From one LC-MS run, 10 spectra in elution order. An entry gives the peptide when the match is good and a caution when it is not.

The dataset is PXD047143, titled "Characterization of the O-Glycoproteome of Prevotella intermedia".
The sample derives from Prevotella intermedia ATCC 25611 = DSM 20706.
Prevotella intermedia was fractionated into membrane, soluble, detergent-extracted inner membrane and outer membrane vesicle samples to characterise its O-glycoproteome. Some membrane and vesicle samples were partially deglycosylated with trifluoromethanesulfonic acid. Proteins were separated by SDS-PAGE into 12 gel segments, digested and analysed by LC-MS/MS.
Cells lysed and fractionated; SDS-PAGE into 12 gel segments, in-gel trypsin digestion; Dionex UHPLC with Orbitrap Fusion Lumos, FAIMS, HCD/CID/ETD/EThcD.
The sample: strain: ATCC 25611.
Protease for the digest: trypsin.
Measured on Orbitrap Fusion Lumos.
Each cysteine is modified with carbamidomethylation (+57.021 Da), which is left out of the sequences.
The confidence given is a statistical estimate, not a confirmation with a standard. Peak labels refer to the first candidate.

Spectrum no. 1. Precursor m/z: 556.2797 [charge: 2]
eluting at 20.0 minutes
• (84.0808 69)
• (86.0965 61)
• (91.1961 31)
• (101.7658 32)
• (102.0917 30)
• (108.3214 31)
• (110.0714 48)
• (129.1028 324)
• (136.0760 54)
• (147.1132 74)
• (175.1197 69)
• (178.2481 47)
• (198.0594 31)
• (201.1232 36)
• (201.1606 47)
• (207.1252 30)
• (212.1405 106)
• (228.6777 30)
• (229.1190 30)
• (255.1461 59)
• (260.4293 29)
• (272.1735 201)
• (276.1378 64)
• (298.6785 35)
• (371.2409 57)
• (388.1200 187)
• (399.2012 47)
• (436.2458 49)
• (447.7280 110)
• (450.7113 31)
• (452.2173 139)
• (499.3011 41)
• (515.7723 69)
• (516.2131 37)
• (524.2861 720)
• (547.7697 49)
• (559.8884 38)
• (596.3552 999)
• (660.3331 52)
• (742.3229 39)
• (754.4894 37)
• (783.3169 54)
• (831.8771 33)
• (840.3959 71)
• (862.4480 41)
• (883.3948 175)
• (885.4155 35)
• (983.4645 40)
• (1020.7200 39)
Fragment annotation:
y1 +R	175.1197
y2 +P	272.1735
y3 +V	371.2409
y4 +Q	499.3011
y5 +P	596.3552
y5²⁺	298.6785
y7²⁺ +M[+15.9949]K	436.2458
b3 +[-18.0106]-EEM[+15.9949]	388.1200
b4 +K	516.2131
b7 +PQV	840.3959
y2-NH3	255.1461
b4-CH4SO	452.2173
prec-CH4SO²⁺	524.2861
prec-NH3²⁺	547.7697
immonium K-NH3	84.0808
Candidate sequences:
1. [-18.0106]-EEM[+15.9949]KPQVPR [75%]
2. something unlisted [25%]
Precursor neutral mass: 1110.545 Da

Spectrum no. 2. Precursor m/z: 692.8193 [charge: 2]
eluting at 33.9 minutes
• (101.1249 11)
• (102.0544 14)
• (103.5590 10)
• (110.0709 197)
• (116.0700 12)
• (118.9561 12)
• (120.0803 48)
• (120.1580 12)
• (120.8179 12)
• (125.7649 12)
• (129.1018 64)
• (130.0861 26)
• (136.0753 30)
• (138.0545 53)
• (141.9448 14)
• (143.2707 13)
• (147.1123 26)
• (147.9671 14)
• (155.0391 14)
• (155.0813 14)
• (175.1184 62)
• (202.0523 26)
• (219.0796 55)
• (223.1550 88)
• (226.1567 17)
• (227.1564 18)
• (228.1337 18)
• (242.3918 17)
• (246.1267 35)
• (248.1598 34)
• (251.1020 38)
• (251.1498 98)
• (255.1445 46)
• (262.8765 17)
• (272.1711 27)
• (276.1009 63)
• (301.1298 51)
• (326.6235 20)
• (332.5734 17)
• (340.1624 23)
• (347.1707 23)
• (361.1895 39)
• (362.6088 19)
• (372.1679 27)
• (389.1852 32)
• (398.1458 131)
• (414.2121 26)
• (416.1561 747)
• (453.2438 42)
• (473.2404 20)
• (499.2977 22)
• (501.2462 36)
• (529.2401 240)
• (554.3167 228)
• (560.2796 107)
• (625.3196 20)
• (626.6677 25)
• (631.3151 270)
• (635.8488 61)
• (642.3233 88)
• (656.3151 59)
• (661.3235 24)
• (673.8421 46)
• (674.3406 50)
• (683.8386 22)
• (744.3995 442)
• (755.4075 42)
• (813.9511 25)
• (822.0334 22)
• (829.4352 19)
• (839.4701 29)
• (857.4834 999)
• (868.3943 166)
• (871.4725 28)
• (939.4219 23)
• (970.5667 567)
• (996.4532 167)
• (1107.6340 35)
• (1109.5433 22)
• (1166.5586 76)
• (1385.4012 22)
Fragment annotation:
y1 +R	175.1184
y5	656.3151
y7 +PN[+0.9840]	868.3943
y9 +GA	996.4532
y10 +I	1109.5433
y11 +G	1166.5586
b2 +AM[+15.9949]	219.0796
b3 +G	276.1009
b4 +I	389.1852
b2-CH4SO	155.0813
b6-CH4SO	453.2438
a4	361.1895
immonium F	120.0803
immonium Y	136.0753
Candidate sequences:
1. AM[+15.9949]GIGAPN[+0.9840]GNFYR [80%]
2. something unlisted [20%]
Precursor neutral mass: 1383.624 Da

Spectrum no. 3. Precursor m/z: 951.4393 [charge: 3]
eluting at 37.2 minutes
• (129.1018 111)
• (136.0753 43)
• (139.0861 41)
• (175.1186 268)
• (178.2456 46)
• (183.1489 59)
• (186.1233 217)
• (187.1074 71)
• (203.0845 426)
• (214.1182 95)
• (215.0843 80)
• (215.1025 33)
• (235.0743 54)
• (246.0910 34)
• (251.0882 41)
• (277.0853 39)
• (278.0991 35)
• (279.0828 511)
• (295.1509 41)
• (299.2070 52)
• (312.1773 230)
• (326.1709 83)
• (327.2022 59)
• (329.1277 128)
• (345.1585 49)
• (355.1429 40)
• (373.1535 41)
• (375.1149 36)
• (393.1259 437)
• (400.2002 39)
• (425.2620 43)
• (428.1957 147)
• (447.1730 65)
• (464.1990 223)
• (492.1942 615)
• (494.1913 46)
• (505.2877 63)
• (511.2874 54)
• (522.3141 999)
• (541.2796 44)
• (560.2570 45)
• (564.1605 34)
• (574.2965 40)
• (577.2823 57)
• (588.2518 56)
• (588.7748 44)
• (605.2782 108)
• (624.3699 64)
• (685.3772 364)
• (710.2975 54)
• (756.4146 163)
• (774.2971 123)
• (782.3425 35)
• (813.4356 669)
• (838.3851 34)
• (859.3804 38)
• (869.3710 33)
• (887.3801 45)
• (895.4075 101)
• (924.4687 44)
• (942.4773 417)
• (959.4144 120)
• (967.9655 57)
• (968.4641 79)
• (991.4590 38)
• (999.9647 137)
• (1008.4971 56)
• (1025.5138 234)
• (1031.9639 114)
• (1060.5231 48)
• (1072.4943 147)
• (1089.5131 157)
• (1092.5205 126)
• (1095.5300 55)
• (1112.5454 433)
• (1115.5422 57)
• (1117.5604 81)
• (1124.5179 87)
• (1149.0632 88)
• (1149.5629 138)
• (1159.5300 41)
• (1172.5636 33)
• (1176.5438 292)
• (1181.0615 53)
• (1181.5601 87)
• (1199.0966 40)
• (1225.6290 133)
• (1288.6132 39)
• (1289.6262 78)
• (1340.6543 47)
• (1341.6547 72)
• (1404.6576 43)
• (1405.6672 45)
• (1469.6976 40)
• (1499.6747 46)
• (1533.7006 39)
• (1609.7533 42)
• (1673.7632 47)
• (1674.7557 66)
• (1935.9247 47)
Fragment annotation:
y1 +R	175.1186
y2 +H	312.1773
y3 +I	425.2620
y4 +P	522.3141
y5 +Y	685.3772
y6 +A	756.4146
y7 +G	813.4356
y8 +E	942.4773
y18²⁺	1031.9639
y20²⁺ +GK	1124.5179
y21²⁺ +I	1181.0615
b2 +M[+15.9949]M	279.0828
b3 +N	393.1259
b4 +V	492.1942
b5 +I	605.2782
y2-NH3	295.1509
y4-NH3	505.2877
y8-H2O	924.4687
b2-CH4SO	215.0843
b3-CH4SO	329.1277
b3-H2O	375.1149
b4-CH4SO	428.1957
b5-CH4SO	541.2796
b5-NH3	588.2518
b15-H2O	1674.7557
a2	251.0882
a4	464.1990
a5	577.2823
internal GK	186.1233
internal NV	214.1182
internal MN	246.0910
internal IGK	299.2070
internal PID	326.1709
internal NVI	327.2022
internal MNV	345.1585
immonium Y	136.0753
y21²⁺ isotope	1181.5601
Candidate sequences:
1. M[+15.9949]MNVIGKPIDGM[+31.9898]EDLSMEGAYPIHR [45%]
2. MM[+15.9949]NVIGKPIDGM[+31.9898]EDLSMEGAYPIHR [30%]
3. M[+15.9949]MNVIGKPIDGMEDLSM[+31.9898]EGAYPIHR [15%]
Protein: ATP synthase subunit beta (atpD, A0A0H5B424); Precursor neutral mass: 2851.296 Da

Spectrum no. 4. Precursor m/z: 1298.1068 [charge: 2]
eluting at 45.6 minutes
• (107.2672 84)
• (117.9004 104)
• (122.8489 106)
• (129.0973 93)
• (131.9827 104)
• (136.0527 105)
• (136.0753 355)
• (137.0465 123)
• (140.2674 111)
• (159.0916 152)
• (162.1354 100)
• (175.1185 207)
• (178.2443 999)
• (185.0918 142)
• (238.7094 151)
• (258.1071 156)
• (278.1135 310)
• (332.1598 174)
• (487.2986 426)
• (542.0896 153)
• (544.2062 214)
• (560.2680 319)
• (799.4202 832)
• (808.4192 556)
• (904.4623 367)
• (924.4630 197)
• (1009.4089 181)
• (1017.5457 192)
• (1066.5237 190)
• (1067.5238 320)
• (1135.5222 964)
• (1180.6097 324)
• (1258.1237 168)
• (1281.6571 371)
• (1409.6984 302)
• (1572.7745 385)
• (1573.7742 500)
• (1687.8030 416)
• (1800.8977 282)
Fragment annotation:
y1 +R	175.1185
y4 +PSK	487.2986
y7 +SW[+15.9949]Q	904.4623
y8 +L	1017.5457
y9 +Y	1180.6097
y10 +T	1281.6571
y12 +YQ	1572.7745
y13 +D	1687.8030
y14 +L	1800.8977
y17²⁺ +PSF	1066.5237
y6-H2O	799.4202
b5-NH3	544.2062
internal PS	185.0918
internal YN	278.1135
internal PSF	332.1598
internal PSFLD	560.2680
immonium Y	136.0753
immonium W	159.0916
y12 isotope	1573.7742
Candidate sequences:
1. GEYNPSFLDYQTYLSW[+15.9949]QPSKR [70%]
2. something unlisted [30%]
Precursor neutral mass: 2594.199 Da

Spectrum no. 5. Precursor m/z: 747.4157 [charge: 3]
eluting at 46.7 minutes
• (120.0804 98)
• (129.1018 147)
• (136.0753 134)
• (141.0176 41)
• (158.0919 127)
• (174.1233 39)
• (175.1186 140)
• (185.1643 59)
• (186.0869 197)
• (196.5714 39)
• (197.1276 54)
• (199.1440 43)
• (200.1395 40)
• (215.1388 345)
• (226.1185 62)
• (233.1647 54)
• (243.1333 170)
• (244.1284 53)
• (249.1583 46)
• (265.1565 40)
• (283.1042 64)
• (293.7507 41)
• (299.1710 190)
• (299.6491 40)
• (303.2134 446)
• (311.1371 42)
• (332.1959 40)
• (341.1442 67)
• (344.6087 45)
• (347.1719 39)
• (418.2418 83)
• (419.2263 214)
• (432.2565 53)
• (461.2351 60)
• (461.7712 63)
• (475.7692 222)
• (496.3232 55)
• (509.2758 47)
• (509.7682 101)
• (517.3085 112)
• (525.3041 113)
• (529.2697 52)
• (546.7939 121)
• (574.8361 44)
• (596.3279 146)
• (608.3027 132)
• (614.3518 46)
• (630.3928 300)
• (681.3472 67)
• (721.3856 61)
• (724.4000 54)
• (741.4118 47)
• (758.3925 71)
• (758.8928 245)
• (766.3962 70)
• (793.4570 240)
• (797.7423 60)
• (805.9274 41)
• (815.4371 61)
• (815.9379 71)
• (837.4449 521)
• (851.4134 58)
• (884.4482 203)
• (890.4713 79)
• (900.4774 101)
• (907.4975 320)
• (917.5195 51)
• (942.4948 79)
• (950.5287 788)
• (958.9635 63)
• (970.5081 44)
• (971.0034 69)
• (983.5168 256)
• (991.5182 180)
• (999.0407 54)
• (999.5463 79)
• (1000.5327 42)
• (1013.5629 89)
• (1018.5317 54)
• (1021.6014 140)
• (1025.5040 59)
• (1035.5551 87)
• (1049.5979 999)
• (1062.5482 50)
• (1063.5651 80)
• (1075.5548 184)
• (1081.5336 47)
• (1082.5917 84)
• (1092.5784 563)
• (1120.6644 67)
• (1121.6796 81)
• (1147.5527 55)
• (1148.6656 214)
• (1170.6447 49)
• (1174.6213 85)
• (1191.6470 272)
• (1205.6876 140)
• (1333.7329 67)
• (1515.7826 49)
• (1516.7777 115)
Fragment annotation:
y1 +R	175.1186
y2 +K	303.2134
y3 +D	418.2418
y4 +V	517.3085
y5 +I	630.3928
y6 +Y	793.4570
y7 +N	907.4975
y8 +Q	1035.5551
y9 +G	1092.5784
y9²⁺	546.7939
y10 +V	1191.6470
y10²⁺	596.3279
b4	496.3232
b7 +PED	837.4449
b7²⁺	419.2263
b8 +L	950.5287
b8²⁺	475.7692
b9 +V	1049.5979
b9²⁺	525.3041
b10 +V	1148.6656
b10²⁺	574.8361
b11 +G	1205.6876
b13²⁺ +QN	724.4000
b14²⁺ +Y	805.9274
y1-NH3	158.0919
y7-NH3	890.4713
y8-NH3	1018.5317
y8-H2O²⁺	509.2758
y8-NH3²⁺	509.7682
y9-NH3	1075.5548
y10-NH3	1174.6213
y14-H2O²⁺	815.4371
y16-NH3²⁺	942.4948
y17-NH3²⁺	999.0407
a2	199.1440
a9	1021.6014
a10	1120.6644
prec-H2O³⁺	741.4118
internal GQ	186.0869
internal DK	244.1284
immonium Y	136.0753
y14-H2O²⁺ isotope	815.9379
y17-NH3²⁺ isotope	999.5463
Candidate sequences:
1. [+26.0157]-ISIRPEDLVVGQNYIVDKR [75%]
2. something unlisted [25%]
Precursor neutral mass: 2239.225 Da

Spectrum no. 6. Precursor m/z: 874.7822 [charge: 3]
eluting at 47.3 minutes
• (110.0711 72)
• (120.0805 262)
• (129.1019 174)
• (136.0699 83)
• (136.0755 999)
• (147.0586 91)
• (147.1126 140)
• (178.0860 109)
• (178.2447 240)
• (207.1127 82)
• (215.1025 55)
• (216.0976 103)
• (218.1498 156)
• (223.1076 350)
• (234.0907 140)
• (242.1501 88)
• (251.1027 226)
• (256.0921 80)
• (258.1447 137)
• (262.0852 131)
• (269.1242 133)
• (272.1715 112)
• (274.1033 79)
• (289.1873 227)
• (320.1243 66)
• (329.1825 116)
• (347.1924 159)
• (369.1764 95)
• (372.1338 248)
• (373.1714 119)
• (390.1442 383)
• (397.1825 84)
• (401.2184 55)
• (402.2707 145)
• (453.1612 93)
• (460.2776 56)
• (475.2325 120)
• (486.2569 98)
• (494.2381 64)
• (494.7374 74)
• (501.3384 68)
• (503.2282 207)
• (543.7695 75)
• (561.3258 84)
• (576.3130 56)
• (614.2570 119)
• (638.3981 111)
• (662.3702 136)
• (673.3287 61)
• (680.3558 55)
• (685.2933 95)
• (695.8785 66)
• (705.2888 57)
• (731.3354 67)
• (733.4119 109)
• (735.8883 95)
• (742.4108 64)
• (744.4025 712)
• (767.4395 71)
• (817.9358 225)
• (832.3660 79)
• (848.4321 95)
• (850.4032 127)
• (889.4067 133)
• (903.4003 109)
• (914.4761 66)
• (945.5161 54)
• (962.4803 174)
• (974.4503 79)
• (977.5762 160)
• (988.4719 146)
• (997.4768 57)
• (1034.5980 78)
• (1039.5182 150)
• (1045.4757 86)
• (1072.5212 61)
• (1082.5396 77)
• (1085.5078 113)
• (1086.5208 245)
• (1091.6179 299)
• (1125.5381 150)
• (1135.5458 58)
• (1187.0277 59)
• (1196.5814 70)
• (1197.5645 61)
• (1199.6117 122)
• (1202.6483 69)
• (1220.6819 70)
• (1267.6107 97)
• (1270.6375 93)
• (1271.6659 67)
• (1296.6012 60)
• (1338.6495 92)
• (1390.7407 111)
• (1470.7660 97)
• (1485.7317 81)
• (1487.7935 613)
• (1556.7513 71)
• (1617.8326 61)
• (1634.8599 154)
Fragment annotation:
y1 +K	147.1126
y2 +A	218.1498
y3 +A	289.1873
y4 +I	402.2707
y5 +V	501.3384
y6 +H	638.3981
y7 +E	767.4395
y9 +PL	977.5762
y10 +G	1034.5980
y11 +G	1091.6179
y14 +GNQ	1390.7407
y14²⁺	695.8785
y15 +P	1487.7935
y15²⁺	744.4025
y16 +F	1634.8599
y16²⁺	817.9358
b2 +[+43.0058]-MS	262.0852
b3 +Q	390.1442
b4 +L	503.2282
b6 +LD	731.3354
b8 +SA	889.4067
b9 +V	988.4719
b10 +F	1135.5458
y1-H2O	129.1019
y12-NH3	1202.6483
y15-NH3	1470.7660
y15-NH3²⁺	735.8883
y16-NH3	1617.8326
b3-H2O	372.1338
a1	147.0586
a2	234.0907
a4	475.2325
internal SQ	216.0976
internal QL	242.1501
internal DSA-H2O	256.0921
internal SAV	258.1447
internal PGN	269.1242
internal DSA	274.1033
internal SQL	329.1825
internal DSAV	373.1714
internal PGNQ	397.1825
internal VFPG	401.2184
internal PLEHV	576.3130
immonium H	110.0711
immonium F	120.0805
Candidate sequences:
1. [+43.0058]-MSQLLDSAVFPGNQGGPLEHVIAAK [80%]
2. something unlisted [20%]
Precursor neutral mass: 2621.325 Da

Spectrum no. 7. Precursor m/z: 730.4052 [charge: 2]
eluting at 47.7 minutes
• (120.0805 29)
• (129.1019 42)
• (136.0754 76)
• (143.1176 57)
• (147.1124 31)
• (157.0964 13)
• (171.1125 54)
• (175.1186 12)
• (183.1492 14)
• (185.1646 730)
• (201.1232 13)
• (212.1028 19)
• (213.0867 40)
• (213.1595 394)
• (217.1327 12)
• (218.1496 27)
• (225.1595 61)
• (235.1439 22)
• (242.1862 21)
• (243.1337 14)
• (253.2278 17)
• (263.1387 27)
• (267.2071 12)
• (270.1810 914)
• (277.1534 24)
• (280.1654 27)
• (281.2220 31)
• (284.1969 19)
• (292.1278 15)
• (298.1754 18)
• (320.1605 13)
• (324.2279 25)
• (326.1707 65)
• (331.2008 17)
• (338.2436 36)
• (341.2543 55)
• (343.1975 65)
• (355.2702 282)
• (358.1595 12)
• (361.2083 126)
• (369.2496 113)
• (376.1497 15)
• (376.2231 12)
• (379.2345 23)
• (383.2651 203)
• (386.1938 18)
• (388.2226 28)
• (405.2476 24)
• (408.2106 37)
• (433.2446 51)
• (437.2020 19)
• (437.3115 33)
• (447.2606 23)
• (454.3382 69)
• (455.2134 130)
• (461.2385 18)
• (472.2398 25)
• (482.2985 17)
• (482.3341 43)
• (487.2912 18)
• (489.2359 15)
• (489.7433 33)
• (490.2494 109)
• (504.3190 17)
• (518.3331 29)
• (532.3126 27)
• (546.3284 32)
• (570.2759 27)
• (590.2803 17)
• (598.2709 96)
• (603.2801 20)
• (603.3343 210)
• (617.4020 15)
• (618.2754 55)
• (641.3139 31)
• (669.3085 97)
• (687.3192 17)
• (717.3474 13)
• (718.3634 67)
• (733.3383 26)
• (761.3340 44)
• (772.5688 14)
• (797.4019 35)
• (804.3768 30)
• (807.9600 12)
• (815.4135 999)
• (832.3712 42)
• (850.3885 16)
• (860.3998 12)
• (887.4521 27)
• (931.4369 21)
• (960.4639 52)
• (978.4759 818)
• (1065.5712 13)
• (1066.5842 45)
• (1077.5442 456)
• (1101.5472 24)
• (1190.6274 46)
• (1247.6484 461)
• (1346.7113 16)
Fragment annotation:
y1 +K	147.1124
y2 +A	218.1496
y3 +E[+14.0157]	361.2083
y4 +E	490.2494
y5 +L	603.3343
y6 +D	718.3634
y7 +P	815.4135
y7²⁺	408.2106
y8 +Y	978.4759
y8²⁺	489.7433
y9 +V	1077.5442
y10 +L	1190.6274
y11 +G	1247.6484
y12 +V	1346.7113
b2 +LV	213.1595
b3 +G	270.1810
b4 +L	383.2651
b5 +V	482.3341
y1-H2O	129.1019
y2-NH3	201.1232
y3-H2O	343.1975
y4-H2O	472.2398
y7-H2O	797.4019
y8-H2O	960.4639
a2	185.1646
a3	242.1862
a4	355.2702
a5	454.3382
internal GL-CO	143.1176
internal VG	157.0964
internal GL	171.1125
internal PD	213.0867
internal VY-CO	235.1439
internal LE	243.1337
internal VY	263.1387
internal PDL	326.1707
internal DLE	358.1595
internal VGLV	369.2496
internal YPD	376.1497
internal LVY	376.2231
internal LEE[+14.0157]	386.1938
internal GLVY	433.2446
internal PDLE	455.2134
internal YPDL	489.2359
internal PDLEE[+14.0157]	598.2709
internal PDLEE[+14.0157]A	669.3085
immonium Y	136.0754
Candidate sequences:
1. LVGLVYPDLEE[+14.0157]AK [90%]
Calculated mass: 1458.7970 Da; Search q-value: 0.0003; Precursor neutral mass: 1458.796 Da; Order taken from the database: none

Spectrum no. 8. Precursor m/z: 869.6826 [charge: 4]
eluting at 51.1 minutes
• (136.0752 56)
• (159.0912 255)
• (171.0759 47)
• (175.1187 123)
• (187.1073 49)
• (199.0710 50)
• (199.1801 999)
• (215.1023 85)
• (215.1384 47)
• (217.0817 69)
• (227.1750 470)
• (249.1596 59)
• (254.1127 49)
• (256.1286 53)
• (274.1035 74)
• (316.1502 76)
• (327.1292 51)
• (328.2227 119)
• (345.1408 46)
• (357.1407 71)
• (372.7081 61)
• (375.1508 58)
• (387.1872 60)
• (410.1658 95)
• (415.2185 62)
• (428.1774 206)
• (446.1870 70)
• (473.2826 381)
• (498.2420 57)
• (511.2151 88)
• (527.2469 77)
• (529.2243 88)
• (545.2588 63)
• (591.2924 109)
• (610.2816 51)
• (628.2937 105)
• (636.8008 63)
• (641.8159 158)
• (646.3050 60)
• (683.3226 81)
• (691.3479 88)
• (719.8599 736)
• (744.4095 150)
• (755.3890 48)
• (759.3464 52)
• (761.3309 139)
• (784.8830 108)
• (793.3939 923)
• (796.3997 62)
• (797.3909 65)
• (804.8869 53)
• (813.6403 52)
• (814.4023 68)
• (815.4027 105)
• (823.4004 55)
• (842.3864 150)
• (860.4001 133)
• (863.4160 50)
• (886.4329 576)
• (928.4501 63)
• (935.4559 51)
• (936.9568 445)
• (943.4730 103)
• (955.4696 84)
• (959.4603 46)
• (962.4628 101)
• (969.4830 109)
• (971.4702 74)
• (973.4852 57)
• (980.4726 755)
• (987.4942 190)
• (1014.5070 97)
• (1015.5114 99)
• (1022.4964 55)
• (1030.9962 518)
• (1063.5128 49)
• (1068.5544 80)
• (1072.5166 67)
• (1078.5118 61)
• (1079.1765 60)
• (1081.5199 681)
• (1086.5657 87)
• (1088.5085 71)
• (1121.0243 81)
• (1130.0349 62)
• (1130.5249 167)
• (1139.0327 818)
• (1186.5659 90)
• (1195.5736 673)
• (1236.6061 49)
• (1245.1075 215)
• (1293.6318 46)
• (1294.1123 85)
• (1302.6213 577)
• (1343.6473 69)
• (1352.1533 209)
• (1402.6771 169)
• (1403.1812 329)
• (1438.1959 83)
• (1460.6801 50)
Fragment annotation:
y1 +R	175.1187
y5	473.2826
y7 +RD	744.4095
y7²⁺	372.7081
y11²⁺	591.2924
y12²⁺ +T	641.8159
y13²⁺ +V	691.3479
y14²⁺ +G	719.8599
y15²⁺ +F	793.3939
y16²⁺ +W	886.4329
y17²⁺ +T	936.9568
y18²⁺ +S	980.4726
y19²⁺ +T	1030.9962
y20²⁺ +T	1081.5199
y21²⁺ +D	1139.0327
y22²⁺ +L	1195.5736
y22³⁺	797.3909
y23²⁺ +V	1245.1075
y24²⁺ +D	1302.6213
y25²⁺ +V	1352.1533
y26²⁺ +T	1402.6771
y26³⁺	935.4559
y27²⁺ +A	1438.1959
b2 +LI	227.1750
b3 +T	328.2227
b10	987.4942
b11 +V	1086.5657
y15-NH3²⁺	784.8830
y17-NH3²⁺	928.4501
y18-H2O²⁺	971.4702
y20-H2O²⁺	1072.5166
y21-H2O²⁺	1130.0349
y21-NH3²⁺	1130.5249
y22-H2O²⁺	1186.5659
y23-NH3²⁺	1236.6061
y24-NH3²⁺	1294.1123
y25-NH3²⁺	1343.6473
b8-H2O	755.3890
b10-H2O	969.4830
b11-H2O	1068.5544
a2	199.1801
internal VD-CO	187.1073
internal TN[+0.9840]-H2O	199.0710
internal VD	215.1023
internal IT	215.1384
internal TN[+0.9840]	217.0817
internal TN[+0.9840]G	274.1035
internal TVD	316.1502
internal N[+0.9840]GTA	345.1408
internal TN[+0.9840]GT	375.1508
internal ITN[+0.9840]G	387.1872
internal TVDV	415.2185
immonium W	159.0912
y26²⁺ isotope	1403.1812
Candidate sequences:
1. LITN[+0.9840]GTATVDVLDTTSTWFGVTHNADRDGAVAR [90%]
Calculated mass: 3474.7015 Da; Precursor neutral mass: 3474.701 Da; Order taken from the database: N4-T6, H23-D26, R27-D28, G29-A32

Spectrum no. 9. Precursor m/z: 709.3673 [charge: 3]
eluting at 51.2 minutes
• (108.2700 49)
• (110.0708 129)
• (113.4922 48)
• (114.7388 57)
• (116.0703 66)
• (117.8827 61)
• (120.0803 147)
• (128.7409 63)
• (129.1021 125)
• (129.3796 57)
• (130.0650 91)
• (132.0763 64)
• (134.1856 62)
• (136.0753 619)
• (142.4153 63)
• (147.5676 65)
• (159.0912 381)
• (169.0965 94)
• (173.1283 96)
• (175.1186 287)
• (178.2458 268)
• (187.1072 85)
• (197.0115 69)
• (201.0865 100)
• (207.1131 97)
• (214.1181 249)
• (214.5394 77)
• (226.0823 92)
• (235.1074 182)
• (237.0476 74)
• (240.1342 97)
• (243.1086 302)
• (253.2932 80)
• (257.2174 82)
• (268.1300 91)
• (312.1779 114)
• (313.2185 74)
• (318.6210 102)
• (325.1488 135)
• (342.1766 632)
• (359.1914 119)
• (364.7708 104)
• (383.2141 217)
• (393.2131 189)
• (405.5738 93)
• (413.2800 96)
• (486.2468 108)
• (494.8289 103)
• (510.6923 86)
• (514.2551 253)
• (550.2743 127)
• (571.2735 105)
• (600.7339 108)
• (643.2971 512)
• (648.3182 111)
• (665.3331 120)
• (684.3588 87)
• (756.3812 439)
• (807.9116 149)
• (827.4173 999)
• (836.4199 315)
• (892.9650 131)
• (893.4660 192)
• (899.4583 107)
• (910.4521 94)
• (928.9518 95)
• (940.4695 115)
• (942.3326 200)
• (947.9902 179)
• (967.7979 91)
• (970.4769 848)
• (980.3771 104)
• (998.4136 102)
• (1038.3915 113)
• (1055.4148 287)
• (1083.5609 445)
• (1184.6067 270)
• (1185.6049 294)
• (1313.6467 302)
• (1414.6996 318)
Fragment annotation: nothing assigned
Candidate sequences: no reliable match
Precursor neutral mass: 2125.080 Da

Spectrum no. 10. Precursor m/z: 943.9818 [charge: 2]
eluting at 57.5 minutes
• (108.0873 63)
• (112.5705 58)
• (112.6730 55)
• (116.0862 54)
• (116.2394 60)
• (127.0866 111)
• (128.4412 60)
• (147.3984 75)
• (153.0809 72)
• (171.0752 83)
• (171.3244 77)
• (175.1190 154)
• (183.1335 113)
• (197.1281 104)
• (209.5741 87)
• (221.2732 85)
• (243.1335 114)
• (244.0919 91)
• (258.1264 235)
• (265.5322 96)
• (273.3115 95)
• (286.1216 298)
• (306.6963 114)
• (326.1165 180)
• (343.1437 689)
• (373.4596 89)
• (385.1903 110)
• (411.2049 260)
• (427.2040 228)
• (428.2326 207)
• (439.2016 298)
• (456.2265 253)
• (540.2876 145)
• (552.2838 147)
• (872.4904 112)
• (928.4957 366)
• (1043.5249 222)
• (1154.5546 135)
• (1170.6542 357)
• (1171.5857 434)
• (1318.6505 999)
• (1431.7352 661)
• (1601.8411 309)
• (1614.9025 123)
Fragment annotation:
y1 +R	175.1190
y3 +HD	427.2040
y4 +L	540.2876
y7 +FQL	928.4957
y8 +D	1043.5249
y9 +Q	1171.5857
y10 +F	1318.6505
y11 +I	1431.7352
y13 +GI	1601.8411
b2 +[+26.0157]-QM	286.1216
b3 +G	343.1437
b4 +I	456.2265
y9-NH3	1154.5546
b3-NH3	326.1165
b4-NH3	439.2016
b5-NH3	552.2838
a1	127.0866
a2	258.1264
a4	428.2326
internal QD	244.0919
Candidate sequences:
1. [+26.0157]-QMGIIFQDFQLLHDR [40%]
2. something unlisted [60%]
Precursor neutral mass: 1885.949 Da